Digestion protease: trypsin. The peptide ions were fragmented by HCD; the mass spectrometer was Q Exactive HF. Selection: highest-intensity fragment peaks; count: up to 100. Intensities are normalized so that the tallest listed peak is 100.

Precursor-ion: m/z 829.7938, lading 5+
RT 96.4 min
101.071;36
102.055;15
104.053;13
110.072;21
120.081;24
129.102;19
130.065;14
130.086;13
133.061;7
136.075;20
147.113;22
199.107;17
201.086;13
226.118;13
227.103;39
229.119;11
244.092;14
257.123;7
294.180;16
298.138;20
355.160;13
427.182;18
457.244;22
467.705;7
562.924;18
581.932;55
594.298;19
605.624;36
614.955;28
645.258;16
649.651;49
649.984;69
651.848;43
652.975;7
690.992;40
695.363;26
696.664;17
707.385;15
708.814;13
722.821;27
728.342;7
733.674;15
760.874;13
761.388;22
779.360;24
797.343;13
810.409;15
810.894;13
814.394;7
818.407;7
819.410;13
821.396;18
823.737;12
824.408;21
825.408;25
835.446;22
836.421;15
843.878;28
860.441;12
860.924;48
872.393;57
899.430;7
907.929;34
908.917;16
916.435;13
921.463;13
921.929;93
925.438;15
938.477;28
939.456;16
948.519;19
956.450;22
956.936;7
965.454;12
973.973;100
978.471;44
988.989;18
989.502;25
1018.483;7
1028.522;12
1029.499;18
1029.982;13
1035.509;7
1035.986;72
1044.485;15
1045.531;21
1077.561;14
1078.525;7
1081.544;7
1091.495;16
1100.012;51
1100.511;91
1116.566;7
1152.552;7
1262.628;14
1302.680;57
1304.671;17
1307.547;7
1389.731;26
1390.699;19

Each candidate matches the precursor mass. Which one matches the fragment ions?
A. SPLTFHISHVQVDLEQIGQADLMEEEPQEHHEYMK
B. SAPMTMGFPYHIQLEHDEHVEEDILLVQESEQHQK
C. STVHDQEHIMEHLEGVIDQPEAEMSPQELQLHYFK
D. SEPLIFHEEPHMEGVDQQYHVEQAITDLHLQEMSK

C

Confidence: 99%
Annotation:
- 973.973: y16 2+
- 921.929: b16 2+
- 1100.511: b19 2+ isotope
- 1035.986: b18 2+
- 649.984: y16 3+ isotope
- 1302.680: y10
- 872.393: b15 2+
- 581.932: b15 3+
- 1100.012: b19 2+
- 649.651: y16 3+
- 860.924: y14 2+
- 978.471: b17 2+
- 651.848: y10 2+
- 690.992: b18 3+
- 227.103: int. PE
- 101.071: imm Q
- 843.878: b14 2+
- 614.955: b16 3+
- 722.821: b12 2+
- 1389.731: y11
- 695.363: y11 2+
- 825.408: y13 2+
- 779.360: b13 2+
- 120.081: imm F
- 457.244: y3
- 835.446: y6
- 147.113: y1
- 110.072: imm H
- 136.075: imm Y
- 298.138: int. PEA
- 948.519: y7
- 129.102: y1-H2O
- 594.298: y4
- 1029.499: y17-NH3 2+
- 427.182: int. PEAE
- 562.924: b14 3+
- 199.107: int. PE-CO
- 645.258: int. PEAEMS
- 1091.495: b19-NH3 2+
- 294.180: y2
- 925.438: y15 2+
- 707.385: y5
- 733.674: b19 3+
- 102.055: imm E
- 244.092: int. DQ
- 1077.561: y8
- 226.118: int. QP
- 760.874: y12 2+
- 104.053: imm M
- 355.160: int. QPE
- 916.435: y15-H2O 2+
- 201.086: int. EA
- 130.086: y1-NH3
- 797.343: b7
- 965.454: y16-NH3 2+
- 229.119: int. ID
- 467.705: b8 2+